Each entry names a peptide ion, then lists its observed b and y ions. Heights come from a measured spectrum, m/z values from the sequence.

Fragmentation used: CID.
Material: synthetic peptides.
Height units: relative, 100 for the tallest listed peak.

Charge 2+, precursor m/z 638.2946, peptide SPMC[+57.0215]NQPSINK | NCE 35
261.16,"20" (y2);
316.13,"2" (b3);
374.24,"5" (y3);
400.72,"1" (y7 2+);
461.27,"8" (y4);
476.16,"7" (b4);
480.73,"3" (y8 2+);
546.25,"24" (y9 2+);
558.32,"100" (y5);
590.21,"10" (b5);
594.78,"45" (y10 2+);
686.38,"6" (y6);
718.26,"40" (b6);
800.43,"29" (y7);
815.32,"3" (b7);
902.35,"5" (b8);
960.46,"35" (y8);
1015.43,"18" (b9);
1091.50,"16" (y9);
1129.48,"7" (b10)

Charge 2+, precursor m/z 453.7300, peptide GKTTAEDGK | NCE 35
186.12,"31" (b2);
194.61,"2" (b4 2+);
204.13,"32" (y2);
230.13,"2" (b5 2+);
319.16,"17" (y3);
352.17,"4" (b7 2+);
361.17,"2" (y7 2+);
380.68,"5" (b8 2+);
388.22,"6" (b4);
425.22,"2" (y8 2+);
519.24,"15" (y5);
588.30,"8" (b6);
620.29,"35" (y6);
703.33,"72" (b7);
721.34,"100" (y7);
849.43,"2" (y8)

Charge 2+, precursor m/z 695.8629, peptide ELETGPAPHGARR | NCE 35
431.24,"5" (y8 2+);
459.75,"15" (y9 2+);
510.28,"65" (y10 2+);
574.80,"10" (y11 2+);
608.81,"10" (b12 2+);
631.34,"100" (y12 2+);
1216.61,"25" (b12)

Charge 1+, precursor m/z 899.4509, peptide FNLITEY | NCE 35
262.12,"6" (b2);
375.20,"29" (b3);
412.17,"6" (y3);
488.29,"33" (b4);
525.26,"7" (y4);
589.33,"22" (b5);
638.34,"12" (y5);
718.38,"100" (b6);
752.38,"2" (y6)

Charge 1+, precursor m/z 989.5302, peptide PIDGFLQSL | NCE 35
326.17,"19" (b3);
347.19,"2" (y3);
383.19,"6" (b4);
460.28,"2" (y4);
530.26,"34" (b5);
607.34,"4" (y5);
643.34,"51" (b6);
664.37,"3" (y6);
771.40,"100" (b7);
779.39,"9" (y7);
858.44,"49" (b8);
892.48,"3" (y8)

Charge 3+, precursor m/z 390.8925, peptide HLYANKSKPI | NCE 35
132.10,"6" (y1);
222.64,"25" (y4 2+);
229.15,"75" (y2);
243.13,"6" (b4 2+);
251.15,"50" (b2);
286.69,"19" (y5 2+);
343.71,"6" (y6 2+);
357.25,"12" (y3);
364.20,"25" (b6 2+);
379.23,"100" (y7 2+);
414.21,"25" (b3);
444.28,"75" (y4);
460.76,"69" (y8 2+);
471.76,"75" (b8 2+);
485.25,"50" (b4);
517.31,"44" (y9 2+);
520.29,"56" (b9 2+);
572.38,"25" (y5);
599.29,"31" (b5);
727.39,"6" (b6)

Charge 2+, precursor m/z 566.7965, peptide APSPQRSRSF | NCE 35
253.12,"5" (y2);
256.13,"11" (b3);
409.22,"16" (y3);
439.24,"26" (y7 2+);
440.74,"100" (b8 2+);
482.75,"53" (y8 2+);
484.26,"79" (b9 2+);
496.25,"21" (y4);
531.28,"21" (y9 2+);
637.34,"11" (b6)

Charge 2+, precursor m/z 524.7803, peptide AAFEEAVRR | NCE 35
175.12,"56" (y1);
251.17,"21" (y4 2+);
290.15,"14" (b3);
315.69,"73" (y5 2+);
331.22,"7" (y2);
380.21,"15" (y6 2+);
419.19,"10" (b4);
430.29,"10" (y3);
437.72,"4" (b8 2+);
453.74,"82" (y7 2+);
489.26,"32" (y8 2+);
501.33,"41" (y4);
548.24,"7" (b5);
619.27,"12" (b6);
630.37,"18" (y5);
718.34,"8" (b7);
759.41,"13" (y6);
874.44,"100" (b8);
906.48,"5" (y7)

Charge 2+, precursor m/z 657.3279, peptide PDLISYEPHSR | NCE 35
213.09,"13" (b2);
262.15,"2" (y2);
326.17,"34" (b3);
399.21,"2" (y3);
438.20,"3" (y7 2+);
439.26,"17" (b4);
494.75,"2" (y8 2+);
496.26,"48" (y4);
526.29,"8" (b5);
551.29,"15" (y9 2+);
608.80,"4" (y10 2+);
625.31,"26" (y5);
689.35,"5" (b6);
788.37,"32" (y6);
818.39,"18" (b7);
875.40,"100" (y7);
988.48,"23" (y8);
1052.50,"5" (b9);
1101.57,"7" (y9);
1139.54,"3" (b10);
1216.60,"2" (y10)

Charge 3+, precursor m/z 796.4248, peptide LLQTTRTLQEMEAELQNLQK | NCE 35
275.17,"6" (y2);
372.22,"1" (y6 2+);
388.26,"6" (y3);
472.26,"2" (y8 2+);
502.30,"45" (y4);
528.31,"5" (b9 2+);
536.79,"2" (y9 2+);
592.84,"24" (b10 2+);
602.31,"3" (y10 2+);
630.36,"41" (y5);
658.36,"16" (b11 2+);
666.83,"5" (y11 2+);
713.43,"10" (b6);
722.88,"44" (b12 2+);
730.86,"3" (y12 2+);
743.44,"30" (y6);
758.40,"39" (b13 2+);
787.40,"3" (y13 2+);
814.48,"22" (b7);
822.92,"67" (b14 2+);
872.48,"25" (y7);
879.46,"49" (b15 2+);
927.56,"11" (b8);
943.52,"71" (y8);
966.50,"2" (y16 2+);
1000.51,"24" (b17 2+);
1017.02,"2" (y17 2+);
1055.62,"18" (b9);
1057.05,"83" (b18 2+);
1072.56,"17" (y9);
1081.05,"3" (y18 2+);
1121.08,"100" (b19 2+);
1137.59,"1" (y19 2+);
1184.66,"7" (b10);
1203.60,"2" (y10);
1315.70,"7" (b11);
1444.75,"3" (b12);
1515.78,"2" (b13);
1644.83,"1" (b14)

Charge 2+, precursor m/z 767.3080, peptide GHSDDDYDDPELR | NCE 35
282.12,"2" (b3);
288.20,"16" (y2);
397.15,"2" (b4);
511.72,"1" (y8 2+);
512.17,"6" (b5);
514.30,"100" (y4);
627.20,"13" (b6);
629.33,"23" (y5);
738.80,"6" (y12 2+);
744.35,"11" (y6);
790.26,"8" (b7);
905.29,"21" (b8);
907.42,"19" (y7);
1020.32,"71" (b9);
1022.44,"10" (y8);
1137.47,"5" (y9);
1246.41,"11" (b11);
1252.50,"13" (y10);
1339.53,"40" (y11);
1359.50,"3" (b12)

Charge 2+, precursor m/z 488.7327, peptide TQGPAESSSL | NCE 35
219.13,"12" (y2);
306.17,"4" (y3);
393.20,"80" (y4);
455.22,"12" (b5);
522.24,"10" (y5);
584.27,"100" (b6);
593.28,"6" (y6);
671.30,"8" (b7);
690.33,"4" (y7);
747.35,"6" (y8);
758.33,"8" (b8);
845.36,"18" (b9)

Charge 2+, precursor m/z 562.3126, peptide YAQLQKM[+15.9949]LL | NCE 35
235.11,"5" (b2);
245.19,"10" (y2);
260.66,"5" (y4 2+);
363.17,"17" (b3);
366.71,"4" (b6 2+);
392.22,"12" (y3);
440.22,"38" (b7 2+);
445.26,"11" (y7 2+);
476.25,"15" (b4);
480.78,"3" (y8 2+);
496.77,"100" (b8 2+);
520.32,"18" (y4);
604.31,"14" (b5);
648.37,"16" (y5);
732.40,"10" (b6);
761.46,"20" (y6);
879.44,"28" (b7);
889.52,"7" (y7);
960.55,"2" (y8);
992.52,"10" (b8)